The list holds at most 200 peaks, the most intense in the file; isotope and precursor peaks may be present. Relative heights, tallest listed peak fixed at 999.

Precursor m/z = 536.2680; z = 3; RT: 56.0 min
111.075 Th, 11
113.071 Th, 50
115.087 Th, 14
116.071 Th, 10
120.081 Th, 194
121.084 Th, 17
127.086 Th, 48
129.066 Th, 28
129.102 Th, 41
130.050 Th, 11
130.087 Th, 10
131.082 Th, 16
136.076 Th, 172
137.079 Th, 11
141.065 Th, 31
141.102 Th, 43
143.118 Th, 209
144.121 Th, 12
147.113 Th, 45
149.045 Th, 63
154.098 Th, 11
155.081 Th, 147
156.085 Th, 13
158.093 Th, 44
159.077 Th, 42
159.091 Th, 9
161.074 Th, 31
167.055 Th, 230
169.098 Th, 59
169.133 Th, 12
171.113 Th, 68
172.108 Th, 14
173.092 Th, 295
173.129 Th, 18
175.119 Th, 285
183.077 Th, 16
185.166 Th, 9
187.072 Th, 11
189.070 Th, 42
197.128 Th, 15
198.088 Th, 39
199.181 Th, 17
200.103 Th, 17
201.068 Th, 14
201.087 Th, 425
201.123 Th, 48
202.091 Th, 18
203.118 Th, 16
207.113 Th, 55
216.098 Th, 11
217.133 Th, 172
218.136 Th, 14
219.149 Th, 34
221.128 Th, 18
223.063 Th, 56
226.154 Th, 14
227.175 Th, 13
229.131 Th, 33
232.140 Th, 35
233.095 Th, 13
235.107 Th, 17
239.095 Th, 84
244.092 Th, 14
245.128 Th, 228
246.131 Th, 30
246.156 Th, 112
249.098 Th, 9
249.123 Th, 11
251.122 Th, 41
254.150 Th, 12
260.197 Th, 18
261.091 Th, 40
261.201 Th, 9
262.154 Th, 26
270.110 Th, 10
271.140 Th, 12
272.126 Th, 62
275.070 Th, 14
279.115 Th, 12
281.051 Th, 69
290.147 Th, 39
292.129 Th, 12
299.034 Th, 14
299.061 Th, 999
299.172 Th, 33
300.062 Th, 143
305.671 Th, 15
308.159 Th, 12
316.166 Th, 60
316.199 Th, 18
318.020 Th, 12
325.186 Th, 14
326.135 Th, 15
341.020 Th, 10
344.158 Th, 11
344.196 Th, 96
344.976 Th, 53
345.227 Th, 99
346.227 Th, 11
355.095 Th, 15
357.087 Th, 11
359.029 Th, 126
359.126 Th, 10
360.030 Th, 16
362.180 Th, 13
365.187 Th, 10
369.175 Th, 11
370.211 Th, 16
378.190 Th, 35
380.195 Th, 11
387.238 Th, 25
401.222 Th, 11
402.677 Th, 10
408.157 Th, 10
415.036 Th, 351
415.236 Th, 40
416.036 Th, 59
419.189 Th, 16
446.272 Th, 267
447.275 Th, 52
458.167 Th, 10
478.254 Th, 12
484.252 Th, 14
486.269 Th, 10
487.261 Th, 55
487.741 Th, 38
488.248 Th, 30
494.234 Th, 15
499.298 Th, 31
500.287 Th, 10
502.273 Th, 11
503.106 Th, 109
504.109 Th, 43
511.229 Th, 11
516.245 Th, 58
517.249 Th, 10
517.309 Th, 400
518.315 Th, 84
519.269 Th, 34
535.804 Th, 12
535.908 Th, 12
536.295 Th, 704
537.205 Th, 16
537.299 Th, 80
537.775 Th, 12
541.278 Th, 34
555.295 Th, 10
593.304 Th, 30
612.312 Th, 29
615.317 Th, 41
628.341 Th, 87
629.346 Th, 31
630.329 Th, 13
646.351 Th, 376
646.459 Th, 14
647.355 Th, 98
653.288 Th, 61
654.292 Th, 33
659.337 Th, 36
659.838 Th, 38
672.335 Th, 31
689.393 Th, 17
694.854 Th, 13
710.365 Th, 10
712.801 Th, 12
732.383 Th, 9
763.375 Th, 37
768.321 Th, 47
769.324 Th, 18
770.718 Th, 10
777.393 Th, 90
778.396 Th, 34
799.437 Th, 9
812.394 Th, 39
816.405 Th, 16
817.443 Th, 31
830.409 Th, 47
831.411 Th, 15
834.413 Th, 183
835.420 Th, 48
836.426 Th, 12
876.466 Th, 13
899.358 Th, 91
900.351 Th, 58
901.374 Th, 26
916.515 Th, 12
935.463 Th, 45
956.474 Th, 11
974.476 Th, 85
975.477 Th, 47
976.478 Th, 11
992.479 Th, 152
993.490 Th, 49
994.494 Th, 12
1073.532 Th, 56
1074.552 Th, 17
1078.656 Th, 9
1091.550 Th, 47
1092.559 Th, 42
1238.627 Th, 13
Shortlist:
#1 AEAPFVGTGMEATVAR: very strong
Mods: none | Calculated monoisotopic mass: 1605.7821 Da | Matched intensity: 51% | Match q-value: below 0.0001 | From protein: DNA-directed RNA polymerase subunit beta (rpoB, A1B015) | Organism: Paracoccus denitrificans | Measured neutral mass: 1605.782 Da | Residues whose order the peaks leave open: A1-E2
What each peak is: y(1) (175.119) | y(2) (246.156) | y(3) (345.227) | y(4) (446.272) | y(5) (517.309) | y(6) (646.351) | y(7) (777.393) | y(8) (834.413) | y(9) (935.463) | y(10) (992.479) | y(11) (1091.550) | y(12) (1238.627) | b(2) (201.087) | b(3) (272.126) | b(4) (369.175) | b(5) (516.245) | b(6) (615.317) | b(7) (672.335) | b(9) (830.409) | y(1)-NH3 (158.093) | y(2)-NH3 (229.131) | y(5)-H2O (499.298) | y(5)-NH3 (500.287) | y(6)-H2O (628.341) | y(7)-H2O++ (380.195) | y(8)-H2O (816.405) | y(10)-H2O (974.476) | y(10)-H2O++ (487.741) | y(11)-H2O (1073.532) | y(13)-H2O++ (659.337) | y(14)-H2O++ (694.854) | b(2)-H2O (183.077) | b(9)-H2O (812.394) | a(2) (173.092) | a(5) (488.248) | internal GT-CO (131.082) | internal GT-H2O (141.065) | internal AP-CO (141.102) | internal VA-CO (143.118) | internal GT (159.077) | internal GM-CO (161.074) | internal AP (169.098) | internal VA (171.113) | internal TV-CO (173.129) | internal GM (189.070) | internal GTG-H2O (198.088) | internal TV (201.123) | internal GTG (216.098) | internal PF-CO (217.133) | internal ME-CO (233.095) | internal PF (245.128) | internal ME (261.091) | internal APF (316.166) | internal PFV (344.196) | internal APFV (415.236) | imm. F (120.081) | imm. F M+1 (121.084) | internal VA-CO M+1 (144.121) | b(2) M+1 (202.091) | internal PF-CO M+1 (218.136) | internal PF M+1 (246.131) | y(3) M+1 (346.227) | y(4) M+1 (447.275) | b(5) M+1 (517.249) | y(5) M+1 (518.315) | y(6)-H2O M+1 (629.346) | y(6) M+1 (647.355) | y(13)-H2O++ M+1 (659.838) | y(7) M+1 (778.396) | b(9) M+1 (831.411) | y(8) M+1 (835.420) | y(8) M+2 (836.426) | y(10)-H2O M+1 (975.477) | y(10)-H2O M+2 (976.478) | y(10) M+1 (993.490) | y(10) M+2 (994.494) | y(11) M+1 (1092.559)

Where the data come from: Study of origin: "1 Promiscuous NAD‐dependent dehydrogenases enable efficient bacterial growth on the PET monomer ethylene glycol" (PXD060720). Sampled organism(s): Paracoccus denitrificans SD1. The sample: material: cells. The protein sample was treated with trypsin for digestion. Fragmentation: HCD; instrument: Orbitrap Exploris 480.